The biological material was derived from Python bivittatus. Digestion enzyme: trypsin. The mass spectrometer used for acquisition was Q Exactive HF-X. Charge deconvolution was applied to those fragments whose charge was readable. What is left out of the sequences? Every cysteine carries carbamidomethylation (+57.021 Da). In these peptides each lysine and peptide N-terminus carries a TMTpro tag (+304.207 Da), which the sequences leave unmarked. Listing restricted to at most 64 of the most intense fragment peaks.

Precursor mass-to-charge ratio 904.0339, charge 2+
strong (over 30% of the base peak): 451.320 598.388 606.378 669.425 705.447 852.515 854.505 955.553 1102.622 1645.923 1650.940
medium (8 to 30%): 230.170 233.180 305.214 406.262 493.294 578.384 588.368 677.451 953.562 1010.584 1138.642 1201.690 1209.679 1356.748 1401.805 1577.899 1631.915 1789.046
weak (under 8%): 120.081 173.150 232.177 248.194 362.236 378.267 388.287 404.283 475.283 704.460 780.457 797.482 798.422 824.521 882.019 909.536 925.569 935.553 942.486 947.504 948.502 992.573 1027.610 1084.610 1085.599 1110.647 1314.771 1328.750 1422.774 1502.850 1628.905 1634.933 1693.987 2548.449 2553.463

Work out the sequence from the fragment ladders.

The precursor m/z of 904.0339 at charge 2+ translates to a neutral mass of 1806.053 Da.

y series, read from the C-terminus, beginning at water plus a proton (19.018):
y1 451.320: +432.302 = K(+304.21)
y2 598.388: +147.068 = F
y3 669.425: +71.037 = A
y4 797.482: +128.057 = Q
y5 854.505: +57.023 = G
y6 955.553: +101.048 = T
y7 1102.622: +147.069 = F
y8 1201.690: +99.068 = V
y9 1314.771: +113.081 = L/I
y10 1401.805: +87.034 = S
Gap between the last y ion and the whole peptide (MH+): 405.26 = T with the terminal +304.21

From a start of one proton (1.007), the b ions read from the N-terminal end:
b1 406.262: +405.255 = T with the terminal +304.21
b2 493.294: +87.032 = S
b3 606.378: +113.084 = L/I
b4 705.447: +99.069 = V
b5 852.515: +147.068 = F
b6 953.562: +101.047 = T
b7 1010.584: +57.022 = G
b8 1138.642: +128.058 = Q
b9 1209.679: +71.037 = A
b10 1356.748: +147.069 = F
Delta (MH+ - H2O - last b): 432.30 = K(+304.21)

So the match is TSLVFTGQAFK, and its mass works out to 1806.054 Da. Telling L from I takes more than these masses.

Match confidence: 99%
Matched peaks: 120.081 = immonium F, 305.214 = intact tag, 378.267 = a(1), 406.262 = b(1), 451.320 = y(1), 475.283 = b(2)-H2O, 493.294 = b(2), 578.384 = a(3), 588.368 = b(3)-H2O, 598.388 = y(2), 606.378 = b(3), 669.425 = y(3), 677.451 = a(4), 705.447 = b(4), 780.457 = y(4)-NH3, 797.482 = y(4), 824.521 = a(5), 852.515 = b(5), 854.505 = y(5), 925.569 = a(6), 935.553 = b(6)-H2O, 953.562 = b(6), 955.553 = y(6), 992.573 = b(7)-H2O, 1010.584 = b(7), 1084.610 = y(7)-H2O, 1085.599 = y(7)-NH3, 1102.622 = y(7), 1110.647 = a(8), 1138.642 = b(8), 1201.690 = y(8), 1209.679 = b(9), 1314.771 = y(9), 1328.750 = a(10), 1356.748 = b(10), 1401.805 = y(10)